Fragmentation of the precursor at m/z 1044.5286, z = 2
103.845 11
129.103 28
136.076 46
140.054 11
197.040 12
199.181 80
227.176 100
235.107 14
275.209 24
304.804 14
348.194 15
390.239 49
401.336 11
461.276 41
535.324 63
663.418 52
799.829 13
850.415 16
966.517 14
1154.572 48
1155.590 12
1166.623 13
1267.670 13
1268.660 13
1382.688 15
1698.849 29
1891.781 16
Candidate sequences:
1. ILYAMNDLGMTSDKPYKK: high
Modifications: none
Matched intensity: 72%
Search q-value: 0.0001
Measured neutral mass: 2087.043 Da
Annotated peaks:
129.103: y1-H2O
136.076: imm. Y
199.181: a2
227.176: b2
235.107: YA internal
275.209: y2
348.194: LYA internal
390.239: b3
461.276: b4
535.324: y4
663.418: y5
966.517: y8
1267.670: y11
1382.688: y12

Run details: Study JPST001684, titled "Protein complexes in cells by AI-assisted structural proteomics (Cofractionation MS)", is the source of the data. The sample comes from Bacillus subtilis subsp. subtilis str. 168. The study maps protein–protein interactions in Bacillus subtilis by combining in-cell crosslinking MS, co-fractionation MS and AlphaFold-Multimer structure prediction. In this co-fractionation dataset, lysates of cells crosslinked in vivo with DSSO and of untreated cells (three replicates each) were separated by size exclusion chromatography and fractions analysed by label-free LC-MS/MS to compare co-elution profiles. Sample conditions: strain: 168. The digesting enzyme was trypsin. Acquisition was done on Q Exactive.